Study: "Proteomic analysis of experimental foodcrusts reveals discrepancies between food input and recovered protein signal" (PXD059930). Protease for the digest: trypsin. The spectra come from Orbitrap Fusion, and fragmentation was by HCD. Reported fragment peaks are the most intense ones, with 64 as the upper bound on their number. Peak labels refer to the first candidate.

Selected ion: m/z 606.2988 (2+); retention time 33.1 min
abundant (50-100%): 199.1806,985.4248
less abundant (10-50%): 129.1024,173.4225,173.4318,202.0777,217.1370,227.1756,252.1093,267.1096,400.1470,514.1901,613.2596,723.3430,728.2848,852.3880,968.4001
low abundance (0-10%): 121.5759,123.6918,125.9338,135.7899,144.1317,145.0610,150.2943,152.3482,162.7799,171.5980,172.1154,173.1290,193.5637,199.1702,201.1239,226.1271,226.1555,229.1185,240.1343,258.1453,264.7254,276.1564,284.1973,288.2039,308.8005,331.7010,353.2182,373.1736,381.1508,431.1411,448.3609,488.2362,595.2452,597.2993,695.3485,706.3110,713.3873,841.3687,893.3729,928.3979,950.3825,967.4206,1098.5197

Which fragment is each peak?
m/z 145.0610: GS internal
m/z 173.1290: SI-CO internal
m/z 199.1806: a(2)
m/z 201.1239: SI internal
m/z 227.1756: b(2)
m/z 229.1185: ID internal
m/z 240.1343: LGS-H2O internal
m/z 252.1093: NH internal
m/z 258.1453: LGS internal
m/z 267.1096: HE internal
m/z 284.1973: b(3)
m/z 353.2182: b(4)-H2O
m/z 373.1736: GSID internal
m/z 381.1508: NHE internal
m/z 400.1470: y(3)
m/z 514.1901: y(4)
m/z 595.2452: y(5)-H2O
m/z 597.2993: p-H2O 2+
m/z 613.2596: y(5)
m/z 728.2848: y(6)
m/z 841.3687: y(7)
m/z 928.3979: y(8)
m/z 967.4206: y(9)-H2O
m/z 968.4001: y(9)-NH3
m/z 985.4248: y(9)

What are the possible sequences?
LLGSIDVNHED
Conf.: 99%

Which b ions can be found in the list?
b2 and b3.

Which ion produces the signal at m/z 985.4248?
The ion at m/z 985.4248 is y(9), corresponding to the last 9 residues (GSIDVNHED), charge 1+.